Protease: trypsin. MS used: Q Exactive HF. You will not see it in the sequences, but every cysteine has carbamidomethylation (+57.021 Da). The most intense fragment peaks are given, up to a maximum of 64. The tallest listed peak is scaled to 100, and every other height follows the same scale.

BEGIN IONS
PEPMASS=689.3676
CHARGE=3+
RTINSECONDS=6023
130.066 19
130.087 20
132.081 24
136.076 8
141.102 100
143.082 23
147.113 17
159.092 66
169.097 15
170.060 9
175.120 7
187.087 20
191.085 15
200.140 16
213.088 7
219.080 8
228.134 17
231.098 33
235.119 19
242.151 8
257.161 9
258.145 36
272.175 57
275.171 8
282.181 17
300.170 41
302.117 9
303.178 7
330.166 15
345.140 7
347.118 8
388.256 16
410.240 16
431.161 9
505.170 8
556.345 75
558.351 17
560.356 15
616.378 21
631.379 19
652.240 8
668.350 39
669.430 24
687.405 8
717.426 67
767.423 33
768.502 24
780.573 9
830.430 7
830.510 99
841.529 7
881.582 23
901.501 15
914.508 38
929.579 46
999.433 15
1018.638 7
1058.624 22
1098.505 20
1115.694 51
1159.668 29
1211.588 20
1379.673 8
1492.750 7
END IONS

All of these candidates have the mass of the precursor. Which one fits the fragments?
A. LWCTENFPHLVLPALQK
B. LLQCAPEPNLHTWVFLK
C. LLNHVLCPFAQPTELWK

A, that is, LWCTENFPHLVLPALQK. Per candidate, the matched b and y ions number 11 for A, 2 for B and 1 for C.

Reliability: 99%
Peak labels: 130.087 (y1-NH3) | 147.113 (y1) | 159.092 (W immonium) | 257.161 (y2-H2O) | 258.145 (y2-NH3) | 272.175 (a2) | 275.171 (y2) | 282.181 (LPA internal) | 300.170 (b2) | 345.140 (TEN internal) | 388.256 (y3) | 410.240 (PALQ internal) | 505.170 (CTEN internal) | 556.345 (y5) | 558.351 (y10++) | 560.356 (PHLVL internal) | 669.430 (y6) | 768.502 (y7) | 881.582 (y8) | 1018.638 (y9) | 1115.694 (y10) | 1492.750 (b12-H2O)